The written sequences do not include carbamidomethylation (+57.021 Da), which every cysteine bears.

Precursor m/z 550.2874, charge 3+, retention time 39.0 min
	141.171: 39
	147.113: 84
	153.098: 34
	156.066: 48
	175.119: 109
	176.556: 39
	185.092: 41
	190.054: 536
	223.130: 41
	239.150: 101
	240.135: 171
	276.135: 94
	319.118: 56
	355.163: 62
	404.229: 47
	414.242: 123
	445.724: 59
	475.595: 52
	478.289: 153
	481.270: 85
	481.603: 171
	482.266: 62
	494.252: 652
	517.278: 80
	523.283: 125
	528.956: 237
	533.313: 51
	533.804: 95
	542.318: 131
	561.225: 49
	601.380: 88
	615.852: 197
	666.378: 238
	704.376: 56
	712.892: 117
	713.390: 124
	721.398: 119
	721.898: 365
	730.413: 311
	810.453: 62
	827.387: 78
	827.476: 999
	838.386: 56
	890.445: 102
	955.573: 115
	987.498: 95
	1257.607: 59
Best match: (ac)-M(ox)QTFQKPENALKR (99%)
Chemical formula: C71H117N21O22S | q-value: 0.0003 | Protein: Eukaryotic translation initiation factor 3 subunit A (PBANKA_1428700, A0A509AUK4) | Protein's organism: Plasmodium berghei | Precursor neutral mass: 1647.840 Da | Order taken from the database: P7-E8, N9-K12
What each peak is:
- 827.48: y(7)
- 190.05: b(1)
- 721.90: y(12)-NH3^2+
- 666.38: y(11)^2+
- 528.96: prec-CH4SO^3+
- 615.85: y(10)^2+
- 478.29: y(8)^2+
- 542.32: y(9)^2+
- 713.39: y(6)-NH3
- 414.24: y(7)^2+
- 721.40: y(12)-H2O^2+
- 955.57: y(8)
- 175.12: y(1)
- 533.80: y(9)-NH3^2+
- 276.14: FQ internal
- 601.38: y(5)
- 810.45: y(7)-NH3
- 355.16: b(3)-CH4SO
- 533.31: y(9)-H2O^2+
- 404.23: FQK internal

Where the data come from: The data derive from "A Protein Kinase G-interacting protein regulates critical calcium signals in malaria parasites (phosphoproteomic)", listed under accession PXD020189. Material from Plasmodium berghei ANKA was analysed. Experimental condition: strain: ANKA. The peptides result from digestion with trypsin. The mass spectrometer was Orbitrap Fusion Lumos.